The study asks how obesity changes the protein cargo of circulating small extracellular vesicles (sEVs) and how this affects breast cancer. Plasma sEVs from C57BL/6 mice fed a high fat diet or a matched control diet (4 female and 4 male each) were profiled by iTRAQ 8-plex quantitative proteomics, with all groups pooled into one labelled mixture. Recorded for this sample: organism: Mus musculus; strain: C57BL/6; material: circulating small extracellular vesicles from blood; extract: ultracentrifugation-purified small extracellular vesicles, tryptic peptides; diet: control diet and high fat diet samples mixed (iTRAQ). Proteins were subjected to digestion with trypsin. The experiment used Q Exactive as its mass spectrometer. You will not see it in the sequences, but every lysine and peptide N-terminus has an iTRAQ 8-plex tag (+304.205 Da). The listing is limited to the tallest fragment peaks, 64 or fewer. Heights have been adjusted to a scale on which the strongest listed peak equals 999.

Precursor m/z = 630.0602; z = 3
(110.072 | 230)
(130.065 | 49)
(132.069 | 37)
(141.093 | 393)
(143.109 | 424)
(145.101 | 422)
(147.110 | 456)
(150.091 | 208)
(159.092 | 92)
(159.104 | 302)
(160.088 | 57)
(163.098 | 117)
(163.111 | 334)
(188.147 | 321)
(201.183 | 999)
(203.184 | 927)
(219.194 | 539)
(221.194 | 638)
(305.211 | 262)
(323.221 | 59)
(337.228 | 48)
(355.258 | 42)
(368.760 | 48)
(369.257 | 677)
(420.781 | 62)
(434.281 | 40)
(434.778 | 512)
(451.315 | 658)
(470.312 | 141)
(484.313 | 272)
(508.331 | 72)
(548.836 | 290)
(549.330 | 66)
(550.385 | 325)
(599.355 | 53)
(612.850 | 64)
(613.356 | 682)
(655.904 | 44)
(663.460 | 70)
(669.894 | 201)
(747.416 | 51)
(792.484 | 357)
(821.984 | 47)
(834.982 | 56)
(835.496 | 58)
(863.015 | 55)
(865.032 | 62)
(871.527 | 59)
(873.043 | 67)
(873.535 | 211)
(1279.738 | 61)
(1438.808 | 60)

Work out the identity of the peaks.
y1 +K	451.32
y2 +V	550.39
y3 +I	663.46
b1²⁺ +K	369.26
b2²⁺ +M	434.78
b3²⁺ +V	484.31
b4²⁺ +E	548.84
b5²⁺ +E	613.36
b6²⁺ +I	669.89
y1-NH3	434.28
whole tag	305.21

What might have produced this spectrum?
KMVEEIVK
Confidence in the match: 0.99
Other possibilities: none in contention

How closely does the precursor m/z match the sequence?
m/z (calc) = 630.0617; error = -2.3 ppm.

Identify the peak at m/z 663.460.
The ion observed at m/z 663.460 is y3. It represents the last 3 residues (IVK), charge 1+.